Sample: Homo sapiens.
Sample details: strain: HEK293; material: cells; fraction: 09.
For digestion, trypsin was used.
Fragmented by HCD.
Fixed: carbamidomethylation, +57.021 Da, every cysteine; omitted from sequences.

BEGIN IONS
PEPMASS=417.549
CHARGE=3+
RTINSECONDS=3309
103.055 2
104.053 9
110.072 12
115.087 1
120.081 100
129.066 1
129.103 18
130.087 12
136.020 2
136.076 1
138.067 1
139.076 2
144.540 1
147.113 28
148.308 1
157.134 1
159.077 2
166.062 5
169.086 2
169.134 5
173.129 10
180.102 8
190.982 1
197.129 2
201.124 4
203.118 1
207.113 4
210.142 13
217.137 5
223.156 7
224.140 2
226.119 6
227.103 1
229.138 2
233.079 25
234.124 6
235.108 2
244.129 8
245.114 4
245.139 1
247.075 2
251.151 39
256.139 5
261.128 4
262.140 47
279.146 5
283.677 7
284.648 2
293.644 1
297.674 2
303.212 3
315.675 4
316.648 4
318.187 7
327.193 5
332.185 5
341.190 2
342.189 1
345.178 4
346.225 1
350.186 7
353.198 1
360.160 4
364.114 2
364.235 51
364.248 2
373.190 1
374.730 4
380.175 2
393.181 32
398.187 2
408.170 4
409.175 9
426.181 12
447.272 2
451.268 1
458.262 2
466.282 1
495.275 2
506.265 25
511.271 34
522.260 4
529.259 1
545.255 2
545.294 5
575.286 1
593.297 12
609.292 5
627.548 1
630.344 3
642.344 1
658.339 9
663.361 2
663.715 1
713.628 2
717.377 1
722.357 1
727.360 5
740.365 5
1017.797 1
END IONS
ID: LHLM[Oxidation]FSLMDK
P(correct): 0.99
Modified residues: oxidation on M4
Formula: C56H91N13O15S2
Calculated monoisotopic mass: 1249.6199 Da
Intensity explained: 69%
Observed mass: 1249.625 Da
Residues whose order the peaks leave open: L1-H2
Peaks accounted for: 104.053 (imm(M)) | 110.072 (imm(H)) | 120.081 (imm(F)) | 129.103 (y1-H2O) | 130.087 (y1-NH3) | 147.113 (y1) | 173.129 (internal SL-CO) | 201.124 (internal SL) | 207.113 (internal FS-CO) | 223.156 (a2) | 235.108 (internal FS) | 244.129 (y2-H2O) | 245.114 (y2-NH3) | 247.075 (internal MD) | 251.151 (b2) | 256.139 (b4++) | 261.128 (internal LM[Oxidation]) | 262.140 (y2) | 346.225 (b3-H2O) | 360.160 (internal LMD) | 364.235 (b3) | 373.190 (b6++) | 393.181 (y3) | 398.187 (internal HLM[Oxidation]) | 447.272 (b4-CH4SO) | 506.265 (y4) | 511.271 (b4) | 545.255 (internal HLM[Oxidation]F) | 575.286 (y5-H2O) | 593.297 (y5) | 630.344 (a5) | 658.339 (b5) | 722.357 (y6-H2O) | 727.360 (b6-H2O) | 740.365 (y6)